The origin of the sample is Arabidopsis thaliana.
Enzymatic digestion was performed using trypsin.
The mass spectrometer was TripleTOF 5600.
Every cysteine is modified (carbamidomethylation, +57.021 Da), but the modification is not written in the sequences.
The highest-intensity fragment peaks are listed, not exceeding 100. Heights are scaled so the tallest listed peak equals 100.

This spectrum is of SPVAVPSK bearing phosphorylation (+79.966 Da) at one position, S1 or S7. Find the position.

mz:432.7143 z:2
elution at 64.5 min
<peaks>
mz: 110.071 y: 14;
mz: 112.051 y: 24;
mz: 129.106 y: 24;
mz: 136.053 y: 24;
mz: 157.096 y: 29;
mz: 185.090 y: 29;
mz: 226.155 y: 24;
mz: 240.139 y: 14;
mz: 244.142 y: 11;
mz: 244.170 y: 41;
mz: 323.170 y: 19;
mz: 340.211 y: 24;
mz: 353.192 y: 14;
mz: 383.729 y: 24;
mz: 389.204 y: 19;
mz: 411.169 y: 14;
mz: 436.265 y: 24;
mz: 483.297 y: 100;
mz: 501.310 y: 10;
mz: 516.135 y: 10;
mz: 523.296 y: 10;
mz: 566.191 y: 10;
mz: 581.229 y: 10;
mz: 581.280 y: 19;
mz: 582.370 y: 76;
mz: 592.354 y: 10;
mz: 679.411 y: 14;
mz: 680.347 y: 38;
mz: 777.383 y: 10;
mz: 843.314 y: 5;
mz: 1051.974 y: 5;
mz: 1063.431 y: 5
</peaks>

Agreement with b2 at 185.090, y5 at 581.280 and y6 at 680.347 is found for S7 but not for S1. The site of modification is S7; the peptide is SPVAVPS[Phospho]K.

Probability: 85%
Lower-ranked matches: SPVAVS[Phospho]PK, probability 10%
Assigned peaks under the best match: 157.096 -> a2 | 185.090 -> b2 | 340.211 -> y7-H3PO4^2+ | 383.729 -> parent-H3PO4^2+ | 389.204 -> y7^2+ | 411.169 -> y3 | 436.265 -> b5-H2O | 483.297 -> y5-H3PO4 | 581.280 -> y5 | 582.370 -> y6-H3PO4 | 679.411 -> y7-H3PO4 | 680.347 -> y6 | 777.383 -> y7